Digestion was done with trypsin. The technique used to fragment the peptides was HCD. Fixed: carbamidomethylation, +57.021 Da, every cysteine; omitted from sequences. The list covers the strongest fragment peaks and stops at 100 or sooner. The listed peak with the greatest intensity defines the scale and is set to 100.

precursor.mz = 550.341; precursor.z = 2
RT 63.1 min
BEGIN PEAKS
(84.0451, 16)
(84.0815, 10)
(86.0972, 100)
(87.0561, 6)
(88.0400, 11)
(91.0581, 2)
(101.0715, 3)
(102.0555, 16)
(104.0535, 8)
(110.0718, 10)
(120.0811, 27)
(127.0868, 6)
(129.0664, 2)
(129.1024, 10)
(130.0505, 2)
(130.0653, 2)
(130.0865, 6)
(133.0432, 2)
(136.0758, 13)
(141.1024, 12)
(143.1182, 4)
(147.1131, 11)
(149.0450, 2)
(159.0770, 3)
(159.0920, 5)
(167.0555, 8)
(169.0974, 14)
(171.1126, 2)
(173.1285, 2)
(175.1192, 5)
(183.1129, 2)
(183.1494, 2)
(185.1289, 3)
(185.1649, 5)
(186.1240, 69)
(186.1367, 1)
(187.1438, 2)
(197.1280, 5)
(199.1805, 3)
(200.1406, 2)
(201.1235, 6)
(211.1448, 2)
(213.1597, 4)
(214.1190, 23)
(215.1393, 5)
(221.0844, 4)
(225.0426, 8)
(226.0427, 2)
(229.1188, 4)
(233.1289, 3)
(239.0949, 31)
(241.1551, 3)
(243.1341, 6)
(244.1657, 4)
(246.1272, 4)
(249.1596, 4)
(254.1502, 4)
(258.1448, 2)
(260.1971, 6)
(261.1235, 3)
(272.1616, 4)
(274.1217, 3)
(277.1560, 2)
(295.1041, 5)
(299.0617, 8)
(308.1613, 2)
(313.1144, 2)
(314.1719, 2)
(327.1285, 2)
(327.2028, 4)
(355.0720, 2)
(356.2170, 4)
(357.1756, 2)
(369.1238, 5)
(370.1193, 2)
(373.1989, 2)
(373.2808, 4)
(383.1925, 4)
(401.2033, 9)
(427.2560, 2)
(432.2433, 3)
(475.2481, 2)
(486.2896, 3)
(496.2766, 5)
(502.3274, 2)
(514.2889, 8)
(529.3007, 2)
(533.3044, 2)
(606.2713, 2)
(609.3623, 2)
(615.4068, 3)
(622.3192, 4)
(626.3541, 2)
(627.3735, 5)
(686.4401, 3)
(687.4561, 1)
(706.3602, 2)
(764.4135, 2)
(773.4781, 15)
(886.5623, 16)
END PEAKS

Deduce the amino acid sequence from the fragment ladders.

The 2+ precursor at m/z 550.341 corresponds to a neutral mass of 1098.667 Da.

The y ions, taken from the C-terminus, build up from water plus a proton (19.018):
y1 147.1131: +128.0953 = K
y2 260.1971: +113.0840 = L/I
y3 373.2808: +113.0837 = L/I
y4 502.3274: +129.0466 = E
y5 615.4068: +113.0794 = L/I
y6 686.4401: +71.0333 = A
y7 773.4781: +87.0380 = S
y8 886.5623: +113.0842 = L/I
The whole peptide (MH+) lies 213.11 above the last y ion, matching tentatively G + R, or N + V, order unknown

Start at 1.007 (a proton) and follow the b series from the N-terminus:
b2 214.1190: +213.1117 = tentatively G + R, or N + V, order unknown
b3 327.2028: +113.0838 = L/I

So far the sequence reads <gap 213.1117>LSALELLK, with masses in place of the unread parts. L is written for L/I.

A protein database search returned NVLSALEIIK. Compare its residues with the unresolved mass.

213.1117 = NV (calculated 213.111)
Its calculated mass is 1098.665 Da, and the precursor gives 1098.667.

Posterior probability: 99%
Fragment matches:
147.11  y1
260.20  y2
373.28  y3
502.33  y4
615.41  y5
686.44  y6
773.48  y7
886.56  y8
214.12  b2
327.20  b3
129.10  y1-H2O
130.09  y1-NH3
87.06  a1
186.12  a2
254.15  internal-LSA-H2O
272.16  internal-LSA
314.17  internal-ALE
356.22  internal-LEI
401.20  internal-SALE
427.26  internal-ALEI
84.05  Imm-E-H2O
84.08  Imm-K-NH3
86.10  Imm-L/I
102.06  Imm-E